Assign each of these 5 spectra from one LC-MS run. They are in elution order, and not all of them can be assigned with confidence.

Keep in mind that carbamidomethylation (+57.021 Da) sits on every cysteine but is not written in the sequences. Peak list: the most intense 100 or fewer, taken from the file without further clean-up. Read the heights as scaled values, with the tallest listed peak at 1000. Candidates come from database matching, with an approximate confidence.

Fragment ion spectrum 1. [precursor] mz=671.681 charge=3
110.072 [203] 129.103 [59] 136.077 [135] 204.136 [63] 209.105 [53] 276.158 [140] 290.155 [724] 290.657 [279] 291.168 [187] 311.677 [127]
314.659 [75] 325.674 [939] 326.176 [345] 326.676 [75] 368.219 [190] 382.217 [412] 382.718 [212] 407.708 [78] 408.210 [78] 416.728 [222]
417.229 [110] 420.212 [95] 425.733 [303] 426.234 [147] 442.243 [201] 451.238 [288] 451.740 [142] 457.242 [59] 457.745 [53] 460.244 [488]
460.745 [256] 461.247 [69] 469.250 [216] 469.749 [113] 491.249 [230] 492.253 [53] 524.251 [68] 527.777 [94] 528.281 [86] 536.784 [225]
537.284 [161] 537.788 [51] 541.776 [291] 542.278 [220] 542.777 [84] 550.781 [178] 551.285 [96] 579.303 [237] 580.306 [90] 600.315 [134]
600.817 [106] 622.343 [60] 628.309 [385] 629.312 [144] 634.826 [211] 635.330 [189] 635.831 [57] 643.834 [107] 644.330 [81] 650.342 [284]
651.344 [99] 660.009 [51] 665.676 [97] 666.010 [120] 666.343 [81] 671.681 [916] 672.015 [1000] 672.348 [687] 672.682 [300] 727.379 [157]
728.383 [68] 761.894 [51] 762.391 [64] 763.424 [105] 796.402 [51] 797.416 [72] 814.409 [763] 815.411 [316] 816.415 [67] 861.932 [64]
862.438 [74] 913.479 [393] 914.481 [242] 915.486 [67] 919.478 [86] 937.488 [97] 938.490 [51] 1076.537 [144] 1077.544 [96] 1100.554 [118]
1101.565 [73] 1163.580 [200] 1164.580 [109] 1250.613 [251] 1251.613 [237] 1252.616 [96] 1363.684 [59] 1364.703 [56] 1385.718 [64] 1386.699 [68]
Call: RVGEHALSSYVSVHAESGK (99%)
Chemical formula: C86H137N27O29 | Cleavages seen: 14 of 18 | Organism: Homo sapiens
Annotated peaks: parent^3 isotope = 672.015, b6^2 = 325.674, parent^3 = 671.681, y8 = 814.409, b5^2 = 290.155, parent^3 2nd isotope = 672.348, b9-H2O^2 = 460.244, b7^2 = 382.217, y9 = 913.479, y6 = 628.309, b6^2 isotope = 326.176, y8 isotope = 815.411, b8^2 = 425.733, parent^3 3rd isotope = 672.682, b10-H2O^2 = 541.776, b6 = 650.342, b5^2 isotope = 290.657, b9-H2O^2 isotope = 460.745, y12 = 1250.613, y9 isotope = 914.481, y12 isotope = 1251.613, b5 = 579.303, y5 = 491.249, b8-H2O^2 = 416.728, b10-H2O^2 isotope = 542.278, b9^2 = 469.250, b7^2 isotope = 382.718, b12-H2O^2 = 634.826, H immonium = 110.072, b4 = 442.243, y11 = 1163.580, b12-H2O^2 isotope = 635.330, y3 = 291.168, b10^2 = 550.781, y7 = 727.379, b8^2 isotope = 426.234, y6 isotope = 629.312, y10 = 1076.537, Y immonium = 136.077, b11^2 = 600.315, parent-H2O^3 isotope = 666.010, b10 = 1100.554, b9^2 isotope = 469.749, b8-H2O^2 isotope = 417.229, y11 isotope = 1164.580, b12^2 = 643.834, b11^2 isotope = 600.817, b7 = 763.424, b6 isotope = 651.344, parent-H2O^3 = 665.676, b9 = 937.488, y10 isotope = 1077.544, b10^2 isotope = 551.285, y12 2nd isotope = 1252.616, y4 = 420.212, b5 isotope = 580.306, b9-H2O = 919.478, b10-H2O^2 2nd isotope = 542.777, parent-H2O^3 2nd isotope = 666.343, b12^2 isotope = 644.330, y8^2 = 407.708, y8^2 isotope = 408.210, b6^2 2nd isotope = 326.676, y6^2 = 314.659, b16^2 isotope = 862.438, b10 isotope = 1101.565, b15^2 = 797.416, b9-H2O^2 2nd isotope = 461.247, y7 isotope = 728.383, y9 2nd isotope = 915.486, y8 2nd isotope = 816.415, b14^2 isotope = 762.391, b13 = 1385.718, b16^2 = 861.932, y2 = 204.136, a6 = 622.343, y9^2 = 457.242, y13 = 1363.684, y1-H2O = 129.103, b12-H2O^2 2nd isotope = 635.831, y5 isotope = 492.253, internal HA = 209.105, y9^2 isotope = 457.745, b14^2 = 761.894, y8-H2O = 796.402, b9 isotope = 938.490

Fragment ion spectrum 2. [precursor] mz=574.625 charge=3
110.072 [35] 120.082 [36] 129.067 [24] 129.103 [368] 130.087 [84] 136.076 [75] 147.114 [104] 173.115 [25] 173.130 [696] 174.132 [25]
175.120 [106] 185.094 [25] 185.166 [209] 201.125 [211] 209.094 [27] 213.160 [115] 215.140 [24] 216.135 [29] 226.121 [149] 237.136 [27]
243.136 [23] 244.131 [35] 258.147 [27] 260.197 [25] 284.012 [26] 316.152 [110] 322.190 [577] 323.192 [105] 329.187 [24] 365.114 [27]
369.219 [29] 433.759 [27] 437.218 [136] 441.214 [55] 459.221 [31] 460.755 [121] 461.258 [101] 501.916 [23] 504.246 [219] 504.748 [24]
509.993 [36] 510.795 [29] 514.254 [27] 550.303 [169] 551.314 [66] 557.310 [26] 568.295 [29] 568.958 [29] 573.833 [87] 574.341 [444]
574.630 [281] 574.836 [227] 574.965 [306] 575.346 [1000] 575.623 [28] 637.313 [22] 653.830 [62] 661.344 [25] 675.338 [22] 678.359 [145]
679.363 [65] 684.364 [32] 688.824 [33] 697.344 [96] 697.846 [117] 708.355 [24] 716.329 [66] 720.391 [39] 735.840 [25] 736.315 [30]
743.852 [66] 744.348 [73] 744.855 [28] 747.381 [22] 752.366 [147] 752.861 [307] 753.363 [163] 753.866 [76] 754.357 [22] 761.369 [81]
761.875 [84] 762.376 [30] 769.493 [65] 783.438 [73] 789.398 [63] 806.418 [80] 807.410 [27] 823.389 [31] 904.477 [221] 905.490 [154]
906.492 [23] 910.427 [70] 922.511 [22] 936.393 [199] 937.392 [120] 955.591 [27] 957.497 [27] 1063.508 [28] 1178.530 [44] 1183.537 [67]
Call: SLQSKDEQQQLDFR (99%)
Chemical formula: C72H116N22O27 | Cleavages seen: 11 of 13 | Organism: Homo sapiens
Annotated peaks: a2 = 173.130, y2 = 322.190, y12-NH3^2 = 752.861, internal QLDF = 504.246, b2 = 201.125, y4 = 550.303, y12-NH3^2 isotope = 753.363, y12-H2O^2 = 752.366, y5 = 678.359, y3 = 437.218, y11^2 isotope = 697.846, y1 = 175.120, y2 isotope = 323.192, y11^2 = 697.344, y12^2 isotope = 761.875, y12^2 = 761.369, y6 = 806.418, y12-NH3^2 2nd isotope = 753.866, y5 isotope = 679.363, y6-NH3 = 789.398, y10^2 = 653.830, y9 = 1178.530, F immonium = 120.082, internal KD = 244.131, y11-NH3^2 = 688.824, y7-NH3^2 = 459.221, y12^2 2nd isotope = 762.376, parent-NH3^3 = 568.958, internal SK = 216.135, y8 = 1063.508, a2 isotope = 174.132, y5-NH3 = 661.344, b3 = 329.187

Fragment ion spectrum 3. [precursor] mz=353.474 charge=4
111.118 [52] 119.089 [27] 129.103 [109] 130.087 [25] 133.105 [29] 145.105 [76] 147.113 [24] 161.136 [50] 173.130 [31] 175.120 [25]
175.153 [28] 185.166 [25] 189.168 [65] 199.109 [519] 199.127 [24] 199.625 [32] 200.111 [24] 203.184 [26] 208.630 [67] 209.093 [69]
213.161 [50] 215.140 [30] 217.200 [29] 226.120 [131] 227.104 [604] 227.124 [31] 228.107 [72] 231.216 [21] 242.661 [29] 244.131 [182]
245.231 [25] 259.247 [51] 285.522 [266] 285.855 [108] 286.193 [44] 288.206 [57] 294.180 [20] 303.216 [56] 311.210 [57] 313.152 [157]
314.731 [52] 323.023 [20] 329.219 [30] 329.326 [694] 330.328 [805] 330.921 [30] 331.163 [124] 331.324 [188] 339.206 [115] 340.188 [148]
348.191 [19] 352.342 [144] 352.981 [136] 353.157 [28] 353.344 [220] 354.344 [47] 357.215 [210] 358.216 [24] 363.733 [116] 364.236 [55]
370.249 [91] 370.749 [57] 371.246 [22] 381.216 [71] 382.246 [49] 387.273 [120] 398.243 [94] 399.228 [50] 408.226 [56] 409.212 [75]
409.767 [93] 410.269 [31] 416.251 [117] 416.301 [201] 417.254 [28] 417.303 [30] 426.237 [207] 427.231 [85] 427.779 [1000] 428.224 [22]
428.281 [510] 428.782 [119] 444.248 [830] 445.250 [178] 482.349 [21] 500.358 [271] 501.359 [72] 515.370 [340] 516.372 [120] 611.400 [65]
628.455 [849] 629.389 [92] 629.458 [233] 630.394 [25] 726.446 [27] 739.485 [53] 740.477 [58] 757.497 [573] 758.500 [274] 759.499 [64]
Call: DKSILPELVLRK (99%)
Chemical formula: C64H115N17O18 | Cleavages seen: 10 of 11 | Organism: Homo sapiens
Annotated peaks: y7^2 = 427.779, y5 = 628.455, b4 = 444.248, b2-NH3 = 227.104, y6 = 757.497, y7^2 isotope = 428.281, y4 = 515.370, y6 isotope = 758.500, y7^3 = 285.522, y5 isotope = 629.458, b4-H2O = 426.237, y3 = 416.301, b2 = 244.131, b4 isotope = 445.250, b3-H2O = 313.152, internal LPE = 340.188, b2-H2O = 226.120, b3 = 331.163, y4 isotope = 516.372, y7^2 2nd isotope = 428.782, a4 = 416.251, y1-H2O = 129.103, y7^3 isotope = 285.855, y6-H2O^2 = 370.249, b2-NH3 isotope = 228.107, y6 2nd isotope = 759.499, y6-NH3 = 740.477, internal KSI-H2O = 311.210, y6-H2O^2 isotope = 370.749, y2 = 303.216, y6-H2O = 739.485, y5^2 = 314.731, internal LV = 213.161, b2-H2O isotope = 227.124, internal KSI = 329.219, y3 isotope = 417.303, a4 isotope = 417.254, y1-NH3 = 130.087, internal LV-CO = 185.166, y1 = 147.113, internal LVLR = 482.349

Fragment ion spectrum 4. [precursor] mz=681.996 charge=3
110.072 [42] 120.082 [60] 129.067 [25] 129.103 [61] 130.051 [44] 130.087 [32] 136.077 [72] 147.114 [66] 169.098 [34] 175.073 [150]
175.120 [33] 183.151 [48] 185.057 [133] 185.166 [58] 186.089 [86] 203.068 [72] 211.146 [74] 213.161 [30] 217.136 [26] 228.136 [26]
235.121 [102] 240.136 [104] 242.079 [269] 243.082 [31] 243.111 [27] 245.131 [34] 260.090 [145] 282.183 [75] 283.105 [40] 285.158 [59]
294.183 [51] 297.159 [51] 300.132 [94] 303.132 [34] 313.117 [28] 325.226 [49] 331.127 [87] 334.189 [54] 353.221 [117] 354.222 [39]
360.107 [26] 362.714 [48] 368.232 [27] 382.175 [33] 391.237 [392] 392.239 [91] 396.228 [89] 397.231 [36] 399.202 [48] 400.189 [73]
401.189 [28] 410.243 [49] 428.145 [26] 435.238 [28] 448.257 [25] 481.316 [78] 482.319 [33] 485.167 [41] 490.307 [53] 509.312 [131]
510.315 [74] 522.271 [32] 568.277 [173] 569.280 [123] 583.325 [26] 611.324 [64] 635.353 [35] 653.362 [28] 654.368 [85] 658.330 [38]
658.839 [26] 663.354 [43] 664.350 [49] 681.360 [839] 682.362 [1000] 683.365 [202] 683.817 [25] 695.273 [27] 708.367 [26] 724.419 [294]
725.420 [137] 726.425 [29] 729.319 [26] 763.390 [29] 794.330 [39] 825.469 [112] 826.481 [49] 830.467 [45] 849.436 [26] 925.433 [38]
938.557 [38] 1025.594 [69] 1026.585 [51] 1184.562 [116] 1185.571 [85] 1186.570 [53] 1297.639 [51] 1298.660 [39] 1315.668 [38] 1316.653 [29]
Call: DSGVN(deam)GQVTCSLTPHVPFK (75%); else DSGVNGQ(deam)VTCSLTPHVPFK (10%); else something unlisted (15%)
Positional isomers that this scan does not fully resolve.
Annotated peaks, assuming the first: y3 = 391.237, y6 = 724.419, b3-H2O = 242.079, a2 = 175.073, b3 = 260.090, y6 isotope = 725.420, b2-H2O = 185.057, y7 = 825.469, y3 isotope = 392.239, b2 = 203.068, y9 = 1025.594, y1 = 147.114, y1-H2O = 129.103, F immonium = 120.082, internal GQV = 285.158, internal PHV = 334.189, y4 = 490.307, y2 = 294.183, y6^2 = 362.714, H immonium = 110.072, y8 = 938.557, y1-NH3 = 130.087, b3-H2O isotope = 243.082, y6 2nd isotope = 726.425, internal TPHV = 435.238

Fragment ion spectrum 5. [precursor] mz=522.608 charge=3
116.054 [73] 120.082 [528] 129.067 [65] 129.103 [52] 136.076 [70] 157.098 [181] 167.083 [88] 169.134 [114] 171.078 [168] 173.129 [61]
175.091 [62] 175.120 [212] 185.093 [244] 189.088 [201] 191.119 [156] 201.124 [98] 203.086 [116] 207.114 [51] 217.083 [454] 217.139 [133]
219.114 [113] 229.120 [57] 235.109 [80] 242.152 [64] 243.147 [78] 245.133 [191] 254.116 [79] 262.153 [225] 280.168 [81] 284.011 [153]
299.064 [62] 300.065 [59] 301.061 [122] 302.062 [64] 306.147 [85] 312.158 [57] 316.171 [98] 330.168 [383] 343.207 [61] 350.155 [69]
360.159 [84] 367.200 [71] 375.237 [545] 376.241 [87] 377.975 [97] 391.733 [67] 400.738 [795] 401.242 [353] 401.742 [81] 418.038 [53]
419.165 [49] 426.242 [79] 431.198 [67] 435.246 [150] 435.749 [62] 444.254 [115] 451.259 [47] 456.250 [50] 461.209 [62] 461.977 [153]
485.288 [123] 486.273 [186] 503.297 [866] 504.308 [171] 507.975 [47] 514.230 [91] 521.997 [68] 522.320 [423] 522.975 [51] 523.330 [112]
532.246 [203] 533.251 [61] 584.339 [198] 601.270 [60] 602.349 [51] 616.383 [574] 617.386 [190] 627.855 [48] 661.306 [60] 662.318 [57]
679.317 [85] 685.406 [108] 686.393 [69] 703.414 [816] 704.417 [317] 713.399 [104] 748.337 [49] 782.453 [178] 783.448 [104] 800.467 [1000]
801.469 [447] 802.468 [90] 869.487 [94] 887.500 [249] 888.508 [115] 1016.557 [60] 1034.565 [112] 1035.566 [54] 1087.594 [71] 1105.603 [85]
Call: TDLMAFSPSLQLSR (99%)
Chemical formula: C68H112N18O22S | Cleavages seen: 12 of 13 | Organism: Homo sapiens
Annotated peaks: y7 = 800.467, y4 = 503.297, y6 = 703.414, y7^2 = 400.738, y5 = 616.383, y3 = 375.237, F immonium = 120.082, b2 = 217.083, y7 isotope = 801.469, b3 = 330.168, y7^2 isotope = 401.242, y6 isotope = 704.417, y8 = 887.500, internal SP = 185.093, y2 = 262.153, y1 = 175.120, b5 = 532.246, a2 = 189.088, internal LM = 245.133, y5 isotope = 617.386, y4-NH3 = 486.273, internal SP-CO = 157.098, y7-H2O = 782.453, internal AF-CO = 191.119, y8-H2O^2 = 435.246, internal LM-CO = 217.139, y4-H2O = 485.288, internal MA = 203.086, y8^2 = 444.254, y8 isotope = 888.508, internal AF = 219.114, y9 = 1034.565, y6-H2O = 685.406, internal SL = 201.124, internal LMA = 316.171, y8-H2O = 869.487, y7 2nd isotope = 802.468, internal SP-H2O = 167.083, y3 isotope = 376.241, y10 = 1105.603, b6 = 679.317, internal AFS = 306.147, internal DLM = 360.159, y7^2 2nd isotope = 401.742, internal FS = 235.109, y4-H2O^2 = 243.147, y10-H2O = 1087.594, internal MAF = 350.155, y6-NH3 = 686.393, internal DLMA = 431.198, y7-H2O^2 = 391.733, internal LQ = 242.152, y8-H2O^2 isotope = 435.749, b4 = 461.209, internal MA-CO = 175.091, b5 isotope = 533.251, internal SL-CO = 173.129, y6-H2O^2 = 343.207, y9-H2O = 1016.557, b6-H2O = 661.306, b3-H2O = 312.158, internal DL = 229.120, y9 isotope = 1035.566, internal FS-CO = 207.114, b7-H2O = 748.337

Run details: Source organism: Homo sapiens. The proteins were cleaved with trypsin. Peptide fragmentation: HCD.